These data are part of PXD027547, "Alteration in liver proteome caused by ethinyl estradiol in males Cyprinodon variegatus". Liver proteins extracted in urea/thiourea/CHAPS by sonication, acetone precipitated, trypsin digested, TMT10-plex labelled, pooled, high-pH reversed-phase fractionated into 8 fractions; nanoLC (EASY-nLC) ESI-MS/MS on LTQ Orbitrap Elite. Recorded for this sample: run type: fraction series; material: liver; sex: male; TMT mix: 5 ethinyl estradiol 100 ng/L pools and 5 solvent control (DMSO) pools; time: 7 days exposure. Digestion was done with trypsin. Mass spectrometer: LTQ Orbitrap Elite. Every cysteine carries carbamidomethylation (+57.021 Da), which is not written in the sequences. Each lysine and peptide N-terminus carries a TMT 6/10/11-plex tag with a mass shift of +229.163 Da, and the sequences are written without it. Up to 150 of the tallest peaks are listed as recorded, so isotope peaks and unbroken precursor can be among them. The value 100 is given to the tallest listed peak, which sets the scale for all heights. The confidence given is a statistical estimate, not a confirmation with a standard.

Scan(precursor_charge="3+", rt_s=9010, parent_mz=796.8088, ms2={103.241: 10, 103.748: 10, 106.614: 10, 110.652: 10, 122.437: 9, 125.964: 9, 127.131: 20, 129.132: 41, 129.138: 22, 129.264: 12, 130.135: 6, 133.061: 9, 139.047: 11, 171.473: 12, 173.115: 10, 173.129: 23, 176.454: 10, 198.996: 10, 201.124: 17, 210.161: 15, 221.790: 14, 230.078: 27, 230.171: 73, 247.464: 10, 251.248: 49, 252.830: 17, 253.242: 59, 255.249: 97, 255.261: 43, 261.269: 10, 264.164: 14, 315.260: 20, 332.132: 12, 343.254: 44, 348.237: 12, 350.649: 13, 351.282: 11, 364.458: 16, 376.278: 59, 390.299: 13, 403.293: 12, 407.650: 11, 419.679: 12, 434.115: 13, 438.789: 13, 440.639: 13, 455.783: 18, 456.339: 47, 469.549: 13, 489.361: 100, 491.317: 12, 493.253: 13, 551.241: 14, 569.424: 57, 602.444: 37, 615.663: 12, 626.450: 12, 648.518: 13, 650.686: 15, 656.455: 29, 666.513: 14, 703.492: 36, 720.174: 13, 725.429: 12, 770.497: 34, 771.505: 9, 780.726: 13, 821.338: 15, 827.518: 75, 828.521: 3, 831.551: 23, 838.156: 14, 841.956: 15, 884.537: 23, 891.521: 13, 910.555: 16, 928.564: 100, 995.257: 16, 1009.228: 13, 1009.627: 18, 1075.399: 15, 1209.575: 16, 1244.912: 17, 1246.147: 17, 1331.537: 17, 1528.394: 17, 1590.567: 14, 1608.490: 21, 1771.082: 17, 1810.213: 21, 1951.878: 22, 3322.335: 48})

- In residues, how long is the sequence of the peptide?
  The peptide is 20 residues long.

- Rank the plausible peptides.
  * ILLSGGGTVTVTNDGATILK | 99%

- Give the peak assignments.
  reporter at 127.131, reporter at 129.132, reporter at 129.138, reporter at 130.135, intact tag at 230.171, a1 at 315.260, b1 at 343.254, y1 at 376.278, b2 at 456.339, y2 at 489.361, b3 at 569.424, y3 at 602.444, b4 at 656.455, y4 at 703.492, b6 at 770.497, b6 iso1 at 771.505, b7 at 827.518, b7 iso1 at 828.521, y6 at 831.551, b8-H2O at 910.555, b8 at 928.564, b9-H2O at 1009.627

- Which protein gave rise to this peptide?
  T-complex protein 1 subunit beta (A0A3Q2G3T1), residues 51 to 70 (not unique: other genes encoding it, 1).

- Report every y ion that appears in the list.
  y1, y2, y3, y4 and y6.

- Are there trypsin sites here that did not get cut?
  None were missed.

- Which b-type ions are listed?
  b1, b2, b3, b4, b6, b7 and b8.